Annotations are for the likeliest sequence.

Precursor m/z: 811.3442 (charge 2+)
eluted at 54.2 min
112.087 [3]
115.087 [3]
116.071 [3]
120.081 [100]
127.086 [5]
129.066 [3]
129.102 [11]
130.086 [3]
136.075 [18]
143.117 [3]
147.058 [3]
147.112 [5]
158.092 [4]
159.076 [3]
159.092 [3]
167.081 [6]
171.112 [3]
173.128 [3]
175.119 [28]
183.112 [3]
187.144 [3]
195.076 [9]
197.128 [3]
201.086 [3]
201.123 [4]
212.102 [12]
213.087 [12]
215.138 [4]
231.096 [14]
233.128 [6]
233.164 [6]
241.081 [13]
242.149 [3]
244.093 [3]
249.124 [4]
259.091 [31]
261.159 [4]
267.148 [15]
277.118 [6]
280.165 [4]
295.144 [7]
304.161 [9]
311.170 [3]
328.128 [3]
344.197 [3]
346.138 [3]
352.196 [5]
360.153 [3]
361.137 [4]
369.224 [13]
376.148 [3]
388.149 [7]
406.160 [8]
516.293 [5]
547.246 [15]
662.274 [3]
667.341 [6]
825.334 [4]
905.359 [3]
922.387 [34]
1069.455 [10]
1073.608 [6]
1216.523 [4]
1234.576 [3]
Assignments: 175.119: y1, 304.161: y2, 547.246: y4, 662.274: y5, 825.334: y6, 922.387: y7, 1069.455: y8, 1216.523: y9, 259.091: b2, 406.160: b3, 158.092: y1-17, 905.359: y7-17, 241.081: b2-18, 388.149: b3-18, 231.096: a2, 244.093: internal NE, 249.124: internal EF-28, 267.148: internal FF-28, 277.118: internal EF, 295.144: internal FF, 376.148: internal PYD, 112.087: immonium R-17, 120.081: immonium F, 136.075: immonium Y
Putative peptide: EEFFFPYDNEER
Est. probability: 99%
PTMs: none; Formula: C75H96N16O25; Monoisotopic mass: 1620.6733 Da; Precursor mass error: +0.4 ppm; Explained intensity: 65%; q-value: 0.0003; Residues whose order the peaks leave open: N9-E10

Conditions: Proteolysis: trypsin. Method used for fragmentation: HCD.